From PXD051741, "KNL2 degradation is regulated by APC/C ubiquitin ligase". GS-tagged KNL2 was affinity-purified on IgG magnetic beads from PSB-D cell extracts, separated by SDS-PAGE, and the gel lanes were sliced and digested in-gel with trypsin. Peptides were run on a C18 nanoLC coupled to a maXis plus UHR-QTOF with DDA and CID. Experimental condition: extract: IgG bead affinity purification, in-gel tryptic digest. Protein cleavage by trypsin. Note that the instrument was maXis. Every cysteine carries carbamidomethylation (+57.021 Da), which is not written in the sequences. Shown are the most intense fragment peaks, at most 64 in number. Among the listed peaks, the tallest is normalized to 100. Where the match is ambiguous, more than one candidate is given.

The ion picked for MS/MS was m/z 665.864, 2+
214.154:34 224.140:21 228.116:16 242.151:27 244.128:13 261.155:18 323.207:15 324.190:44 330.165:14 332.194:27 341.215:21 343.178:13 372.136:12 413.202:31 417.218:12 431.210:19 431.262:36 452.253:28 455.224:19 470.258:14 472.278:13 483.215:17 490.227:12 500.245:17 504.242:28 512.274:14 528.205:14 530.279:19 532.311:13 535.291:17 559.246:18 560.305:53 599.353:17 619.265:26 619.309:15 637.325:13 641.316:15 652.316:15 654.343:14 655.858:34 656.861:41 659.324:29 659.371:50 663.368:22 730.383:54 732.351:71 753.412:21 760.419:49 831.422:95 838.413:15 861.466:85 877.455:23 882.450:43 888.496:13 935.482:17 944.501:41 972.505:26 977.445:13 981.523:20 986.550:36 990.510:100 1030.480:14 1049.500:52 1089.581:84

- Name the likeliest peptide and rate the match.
  QLVETTVEVANK
Confidence: 0.99

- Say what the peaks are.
  y9 990.510, y8 861.466, y10 1089.581, y5 560.305, y6 659.371, y7 760.419, b3-NH3 324.190, b8-H2O 882.450, parent-H2O²⁺ 656.861, y4 431.262, a2 214.154, b4-H2O 452.253, b2 242.151, y3 332.194, y9-H2O 972.505, b2-H2O 224.140, b3 341.215, b7-H2O 753.412, b9-H2O 981.523, internal-VETT 431.210, y2 261.155, b3-H2O 323.207, b4 470.258, b6-H2O 654.343, internal-VET 330.165, y2-NH3 244.128

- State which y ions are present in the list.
  y2, y3, y4, y5, y6, y7, y8, y9 and y10.

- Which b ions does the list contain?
  b2, b3 and b4.

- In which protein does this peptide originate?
  (thale cress) hypothetical protein (AN1_LOCUS26742, A0A654GF01), residues 797 to 808; it is shared, with other genes numbering 2.

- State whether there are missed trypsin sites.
  Zero.